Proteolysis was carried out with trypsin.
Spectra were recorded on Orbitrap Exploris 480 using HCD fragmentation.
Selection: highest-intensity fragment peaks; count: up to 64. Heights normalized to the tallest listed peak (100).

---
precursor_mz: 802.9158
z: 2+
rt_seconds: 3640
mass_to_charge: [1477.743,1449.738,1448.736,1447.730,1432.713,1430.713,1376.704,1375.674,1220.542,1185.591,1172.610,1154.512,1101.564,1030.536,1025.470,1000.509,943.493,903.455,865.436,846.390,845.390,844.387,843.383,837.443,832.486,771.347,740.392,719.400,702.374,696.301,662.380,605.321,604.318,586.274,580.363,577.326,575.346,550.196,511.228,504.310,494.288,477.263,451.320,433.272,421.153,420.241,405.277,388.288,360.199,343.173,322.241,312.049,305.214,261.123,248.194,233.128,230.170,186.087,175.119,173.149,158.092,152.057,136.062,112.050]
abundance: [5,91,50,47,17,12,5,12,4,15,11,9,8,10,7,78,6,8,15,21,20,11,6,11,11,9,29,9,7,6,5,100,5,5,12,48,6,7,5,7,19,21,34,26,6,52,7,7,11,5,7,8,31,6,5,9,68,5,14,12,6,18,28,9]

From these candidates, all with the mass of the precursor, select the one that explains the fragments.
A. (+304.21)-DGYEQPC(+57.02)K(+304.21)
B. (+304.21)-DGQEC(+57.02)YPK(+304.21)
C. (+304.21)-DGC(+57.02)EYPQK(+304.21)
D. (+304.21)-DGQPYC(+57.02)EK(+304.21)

(D)
Ion matches (b and y): 5 for A, 7 for B, 5 for C and 13 for D.

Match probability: 99%
Peak assignments:
305.21	cleaved tag
420.24	b1
421.15	int. PYC(+57.02)
451.32	y1
477.26	b2
550.20	int. PYC(+57.02)E
577.33	a3
580.36	y2
605.32	b3
702.37	b4
740.39	y3
837.44	a5
865.44	b5
903.46	y4
1000.51	y5
1025.47	b6
1154.51	b7
1185.59	y7
Probable co-eluting peptide: (+304.21)-QAASGLVGQENAR [z=2] - y1 175.12, y3 360.20, b2 504.31, b3 575.35, b4 662.38, b5 719.40, b6 832.49, y9 943.49, y11 1101.56